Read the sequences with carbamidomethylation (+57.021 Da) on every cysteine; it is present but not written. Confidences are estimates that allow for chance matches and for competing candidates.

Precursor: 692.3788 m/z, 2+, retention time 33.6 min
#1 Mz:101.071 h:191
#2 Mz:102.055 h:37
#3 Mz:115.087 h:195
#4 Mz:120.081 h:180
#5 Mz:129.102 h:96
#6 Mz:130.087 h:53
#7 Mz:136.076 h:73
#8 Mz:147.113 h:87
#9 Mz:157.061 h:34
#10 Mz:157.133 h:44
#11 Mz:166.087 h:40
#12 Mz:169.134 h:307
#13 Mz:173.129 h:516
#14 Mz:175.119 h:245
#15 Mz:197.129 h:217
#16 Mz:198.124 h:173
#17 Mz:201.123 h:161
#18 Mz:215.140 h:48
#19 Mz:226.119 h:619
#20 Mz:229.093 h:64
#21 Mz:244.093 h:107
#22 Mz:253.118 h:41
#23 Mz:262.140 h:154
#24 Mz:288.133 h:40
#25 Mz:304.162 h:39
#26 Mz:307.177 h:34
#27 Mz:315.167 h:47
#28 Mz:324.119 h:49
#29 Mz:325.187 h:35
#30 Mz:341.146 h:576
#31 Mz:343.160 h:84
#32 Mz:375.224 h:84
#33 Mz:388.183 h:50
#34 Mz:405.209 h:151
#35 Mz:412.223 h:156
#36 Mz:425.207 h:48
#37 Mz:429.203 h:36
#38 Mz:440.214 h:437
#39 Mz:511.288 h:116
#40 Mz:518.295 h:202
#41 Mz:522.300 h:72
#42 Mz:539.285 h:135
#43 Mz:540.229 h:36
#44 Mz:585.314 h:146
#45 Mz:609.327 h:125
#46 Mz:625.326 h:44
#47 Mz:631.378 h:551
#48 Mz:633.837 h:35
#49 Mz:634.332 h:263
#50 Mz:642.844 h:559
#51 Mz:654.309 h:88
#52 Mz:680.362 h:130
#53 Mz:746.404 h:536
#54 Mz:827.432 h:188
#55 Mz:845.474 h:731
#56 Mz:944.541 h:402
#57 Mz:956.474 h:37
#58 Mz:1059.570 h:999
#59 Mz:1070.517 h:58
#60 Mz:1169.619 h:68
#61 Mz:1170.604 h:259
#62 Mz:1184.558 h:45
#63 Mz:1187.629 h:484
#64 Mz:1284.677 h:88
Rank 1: VPQDVVDILTER
Posterior probability: 99%
Modified residues: none | Formula: C60H102N16O21 | Theoretical neutral mass: 1382.7405 Da | Precursor mass error: +1.8 ppm | Explained intensity: 75% | Protein match: Alpha-galactosidase (BN1205_058220, B9QIJ3) | Residues: 373-384 | Protein's organism: Toxoplasma gondii
Labelled peaks:
* 1059.570 = y9
* 845.474 = y7
* 226.119 = int. PQ
* 341.146 = int. PQD
* 642.844 = y11 2+
* 631.378 = y5
* 746.404 = y6
* 1187.629 = y10
* 440.214 = b4
* 944.541 = y8
* 169.134 = a2
* 634.332 = y11-NH3 2+
* 1170.604 = y10-NH3
* 175.119 = y1
* 197.129 = b2
* 518.295 = y4
* 101.071 = imm(Q)
* 198.124 = int. PQ-CO
* 405.209 = y3
* 585.314 = y10-H2O 2+
* 539.285 = b5
* 511.288 = a5
* 244.093 = int. QD
* 1284.677 = y11
* 654.309 = int. PQDVVD
* 343.160 = int. QDV
* 1169.619 = y10-H2O
* 388.183 = y3-NH3
* 215.140 = int. LT
* 304.162 = y2
* 102.055 = imm(E)
* 325.187 = b3
* 633.837 = y11-H2O 2+
* 307.177 = b3-H2O

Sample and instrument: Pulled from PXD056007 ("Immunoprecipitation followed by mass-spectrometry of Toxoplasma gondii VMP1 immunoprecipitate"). The origin of the sample is Toxoplasma gondii RH. Experimental condition: strain: RH TIR1; material: tachyzoites grown in human foreskin fibroblasts; genotype: VMP1 auxin-inducible degron, HA-tagged; treatment: no auxin (IAA); time: 48 h post-infection; extract: anti-HA immunoprecipitate. The digesting enzyme was trypsin. Mass spectrometer: Q Exactive HF. Fragmentation method: HCD.